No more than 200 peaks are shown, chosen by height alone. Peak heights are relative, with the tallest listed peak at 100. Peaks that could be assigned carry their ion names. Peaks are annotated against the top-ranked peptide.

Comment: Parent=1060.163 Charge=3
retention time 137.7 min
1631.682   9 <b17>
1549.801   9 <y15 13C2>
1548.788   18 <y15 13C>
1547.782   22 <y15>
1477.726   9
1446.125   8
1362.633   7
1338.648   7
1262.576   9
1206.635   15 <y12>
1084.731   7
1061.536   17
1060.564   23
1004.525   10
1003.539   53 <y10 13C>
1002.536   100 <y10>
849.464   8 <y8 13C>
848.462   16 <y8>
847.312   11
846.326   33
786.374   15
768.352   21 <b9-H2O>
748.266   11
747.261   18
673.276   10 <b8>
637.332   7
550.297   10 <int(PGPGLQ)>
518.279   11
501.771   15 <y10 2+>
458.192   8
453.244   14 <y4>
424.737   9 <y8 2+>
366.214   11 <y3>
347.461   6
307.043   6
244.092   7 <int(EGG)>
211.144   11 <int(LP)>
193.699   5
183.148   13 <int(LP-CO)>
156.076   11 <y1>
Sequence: ATEGGGEALPSGSEC[+57.0215]EVPLMGFPGPGLQSPLH 0.90
Chemical formula: C137H212N36O47S2; Calculated mass: 3177.4747 Da; Share of listed intensity explained: 63%; Organism: Homo sapiens; Termini: one end was not made by the enzyme; Order not fixed by the main ion series: A1-A8, L9-V17, P18-M20, G21-F22, P23-G24, P25-Q28, P30-L31

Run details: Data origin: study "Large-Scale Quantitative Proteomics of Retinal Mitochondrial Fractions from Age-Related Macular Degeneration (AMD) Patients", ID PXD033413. The material is from Homo sapiens. Recorded for this sample: material: retinal pigment epithelium, organelle-enriched fraction; clinical group: early AMD (Minnesota Grading System stage 2). Digestion: trypsin. These spectra were measured on Orbitrap Fusion Lumos.